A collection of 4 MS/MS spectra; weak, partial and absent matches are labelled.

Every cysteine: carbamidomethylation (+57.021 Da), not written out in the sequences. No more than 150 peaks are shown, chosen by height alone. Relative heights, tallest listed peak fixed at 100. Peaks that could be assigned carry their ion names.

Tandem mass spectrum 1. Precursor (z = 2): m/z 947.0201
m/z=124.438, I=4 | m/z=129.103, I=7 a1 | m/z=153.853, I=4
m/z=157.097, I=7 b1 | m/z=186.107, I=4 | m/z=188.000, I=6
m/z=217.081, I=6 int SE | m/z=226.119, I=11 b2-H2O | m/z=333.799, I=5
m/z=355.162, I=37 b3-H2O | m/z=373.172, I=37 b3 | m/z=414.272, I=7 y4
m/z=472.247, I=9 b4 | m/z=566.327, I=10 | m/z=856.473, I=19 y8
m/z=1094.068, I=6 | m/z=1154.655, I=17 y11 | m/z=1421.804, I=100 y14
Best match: [Carbamyl]-ISEVPAVAQVIAEEPAVK (confidence 40%); or something else (confidence 60%)

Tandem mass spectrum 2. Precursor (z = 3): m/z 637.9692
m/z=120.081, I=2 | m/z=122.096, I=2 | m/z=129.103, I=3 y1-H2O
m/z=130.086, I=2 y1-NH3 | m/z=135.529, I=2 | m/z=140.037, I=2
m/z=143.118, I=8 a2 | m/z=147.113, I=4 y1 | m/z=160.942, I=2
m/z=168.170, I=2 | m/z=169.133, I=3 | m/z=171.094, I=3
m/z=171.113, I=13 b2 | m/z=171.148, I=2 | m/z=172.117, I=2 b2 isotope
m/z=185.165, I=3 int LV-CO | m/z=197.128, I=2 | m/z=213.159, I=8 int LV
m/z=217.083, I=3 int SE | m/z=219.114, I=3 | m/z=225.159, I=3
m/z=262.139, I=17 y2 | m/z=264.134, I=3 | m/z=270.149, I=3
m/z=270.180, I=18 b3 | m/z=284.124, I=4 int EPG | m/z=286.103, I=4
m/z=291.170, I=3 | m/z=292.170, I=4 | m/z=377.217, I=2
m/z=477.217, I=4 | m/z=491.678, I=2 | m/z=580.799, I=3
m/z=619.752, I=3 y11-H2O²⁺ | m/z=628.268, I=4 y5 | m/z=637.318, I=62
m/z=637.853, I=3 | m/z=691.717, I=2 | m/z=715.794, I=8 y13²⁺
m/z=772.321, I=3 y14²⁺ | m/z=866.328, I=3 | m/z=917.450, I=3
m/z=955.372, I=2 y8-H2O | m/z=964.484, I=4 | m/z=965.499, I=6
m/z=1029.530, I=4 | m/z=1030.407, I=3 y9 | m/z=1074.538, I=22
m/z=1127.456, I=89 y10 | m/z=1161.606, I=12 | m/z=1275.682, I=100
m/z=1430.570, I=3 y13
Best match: GLVVLSSEPGETDHNN[Deamidated]DK (confidence 80%); or GLVVLSSEPGETDHN[Deamidated]NDK (confidence 20%)

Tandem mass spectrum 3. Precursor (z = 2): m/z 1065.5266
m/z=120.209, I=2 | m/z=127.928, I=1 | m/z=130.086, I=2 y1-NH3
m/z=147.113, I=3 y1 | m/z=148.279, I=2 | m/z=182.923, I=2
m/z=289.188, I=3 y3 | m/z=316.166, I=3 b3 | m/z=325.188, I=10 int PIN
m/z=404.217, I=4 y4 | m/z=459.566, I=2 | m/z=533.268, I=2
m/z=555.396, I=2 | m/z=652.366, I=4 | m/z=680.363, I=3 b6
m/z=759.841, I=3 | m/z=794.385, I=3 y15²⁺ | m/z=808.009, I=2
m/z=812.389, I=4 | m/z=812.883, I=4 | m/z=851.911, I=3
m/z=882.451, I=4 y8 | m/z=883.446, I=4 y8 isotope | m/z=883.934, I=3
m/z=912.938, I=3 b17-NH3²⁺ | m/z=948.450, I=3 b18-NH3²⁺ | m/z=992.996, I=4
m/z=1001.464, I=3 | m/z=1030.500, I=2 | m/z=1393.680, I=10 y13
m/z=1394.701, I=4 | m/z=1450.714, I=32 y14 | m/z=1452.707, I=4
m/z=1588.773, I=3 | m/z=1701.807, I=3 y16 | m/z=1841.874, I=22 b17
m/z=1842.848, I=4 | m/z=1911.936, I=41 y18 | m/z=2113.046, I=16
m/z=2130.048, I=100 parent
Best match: AFPINHGPTTPDTLLEDAAK plus a sodium ion in place of a proton (+21.982 Da), site not determined (confidence 90%)
Protein's organism: Trichoplusia ni

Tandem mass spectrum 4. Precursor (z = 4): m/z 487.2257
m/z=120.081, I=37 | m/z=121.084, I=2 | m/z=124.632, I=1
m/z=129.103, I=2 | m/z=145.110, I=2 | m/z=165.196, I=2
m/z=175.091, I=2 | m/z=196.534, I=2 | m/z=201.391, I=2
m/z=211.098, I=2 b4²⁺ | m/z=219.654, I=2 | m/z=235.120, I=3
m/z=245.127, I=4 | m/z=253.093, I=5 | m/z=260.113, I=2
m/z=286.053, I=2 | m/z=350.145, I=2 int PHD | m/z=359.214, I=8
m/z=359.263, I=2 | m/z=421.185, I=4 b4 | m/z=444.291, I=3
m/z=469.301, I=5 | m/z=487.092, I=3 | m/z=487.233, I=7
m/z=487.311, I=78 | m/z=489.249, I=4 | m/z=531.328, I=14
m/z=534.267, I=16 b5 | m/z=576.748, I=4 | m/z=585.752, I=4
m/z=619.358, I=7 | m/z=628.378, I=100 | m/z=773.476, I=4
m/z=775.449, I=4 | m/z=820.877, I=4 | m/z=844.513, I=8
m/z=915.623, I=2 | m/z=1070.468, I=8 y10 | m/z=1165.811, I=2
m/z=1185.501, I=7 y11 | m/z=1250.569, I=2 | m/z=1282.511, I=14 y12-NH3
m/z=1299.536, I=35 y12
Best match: APHDLINDINSGALTIDE with a calcium ion in place of two protons (+37.947 Da) (unlocalised) (confidence 40%); or something else (confidence 60%)

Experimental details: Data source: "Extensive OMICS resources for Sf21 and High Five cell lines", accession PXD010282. Species in the dataset: Spodoptera frugiperda and Trichoplusia ni. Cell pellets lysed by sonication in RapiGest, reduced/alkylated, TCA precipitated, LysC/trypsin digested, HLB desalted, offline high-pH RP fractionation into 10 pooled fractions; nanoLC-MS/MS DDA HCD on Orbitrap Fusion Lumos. Enzyme used for proteolysis: trypsin. The software merged each recognised isotope cluster into one peak at charge 1.